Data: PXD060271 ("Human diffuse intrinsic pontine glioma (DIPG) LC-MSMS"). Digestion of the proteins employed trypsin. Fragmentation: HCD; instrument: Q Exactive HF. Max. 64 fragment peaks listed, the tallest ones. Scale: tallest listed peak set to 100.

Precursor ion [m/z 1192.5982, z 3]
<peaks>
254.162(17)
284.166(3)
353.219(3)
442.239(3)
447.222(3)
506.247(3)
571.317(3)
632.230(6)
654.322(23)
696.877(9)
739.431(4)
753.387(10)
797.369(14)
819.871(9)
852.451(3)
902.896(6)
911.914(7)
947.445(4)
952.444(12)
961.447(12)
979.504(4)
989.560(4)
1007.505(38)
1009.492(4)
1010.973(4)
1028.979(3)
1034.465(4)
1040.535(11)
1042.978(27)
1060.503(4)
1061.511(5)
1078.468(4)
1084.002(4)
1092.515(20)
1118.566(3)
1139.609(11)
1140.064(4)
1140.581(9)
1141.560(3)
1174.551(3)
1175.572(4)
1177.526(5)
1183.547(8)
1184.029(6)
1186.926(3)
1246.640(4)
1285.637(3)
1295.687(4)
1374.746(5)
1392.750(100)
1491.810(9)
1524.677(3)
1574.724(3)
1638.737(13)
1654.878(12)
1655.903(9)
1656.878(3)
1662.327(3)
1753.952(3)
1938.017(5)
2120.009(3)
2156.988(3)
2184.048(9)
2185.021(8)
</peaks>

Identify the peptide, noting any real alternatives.
RPHDYQPLPGM[Oxidation]SENPSVYVPGVVSTVVPDSAHK [very strong]

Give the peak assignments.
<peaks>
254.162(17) b2
284.166(3) ?
353.219(3) int VPGV
442.239(3) y4
447.222(3) int PSVY
506.247(3) b4
571.317(3) ?
632.230(6) int PGM[Oxidation]SEN
654.322(23) y6
696.877(9) y14++
739.431(4) ?
753.387(10) y7
797.369(14) b6
819.871(9) b14++
852.451(3) y8
902.896(6) b16-H2O++
911.914(7) b16++
947.445(4) ?
952.444(12) b17-H2O++
961.447(12) b17++
979.504(4) a8
989.560(4) ?
1007.505(38) b8
1009.492(4) ?
1010.973(4) ?
1028.979(3) ?
1034.465(4) b18-NH3++
1040.535(11) y10
1042.978(27) b18++
1060.503(4) ?
1061.511(5) ?
1078.468(4) ?
1084.002(4) b19-NH3++
1092.515(20) b19++
1118.566(3) ?
1139.609(11) y11
1140.064(4) ?
1140.581(9) ?
1141.560(3) ?
1174.551(3) ?
1175.572(4) ?
1177.526(5) ?
1183.547(8) ?
1184.029(6) ?
1186.926(3) parent-NH3+++
1246.640(4) ?
1285.637(3) ?
1295.687(4) y13
1374.746(5) y14-H2O
1392.750(100) y14
1491.810(9) y15
1524.677(3) b13
1574.724(3) b14-CH4SO
1638.737(13) b14
1654.878(12) y16
1655.903(9) ?
1656.878(3) ?
1662.327(3) ?
1753.952(3) y17
1938.017(5) y19
2120.009(3) b19-CH4SO
2156.988(3) ?
2184.048(9) b19
2185.021(8) ?
</peaks>

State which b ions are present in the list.
b2, b4, b6, b8, b13, b14, b16, b17, b18 and b19.

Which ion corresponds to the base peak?
m/z 1392.750 is due to y14, that is, the last 14 residues (PGVVSTVVPDSAHK), charge 1+.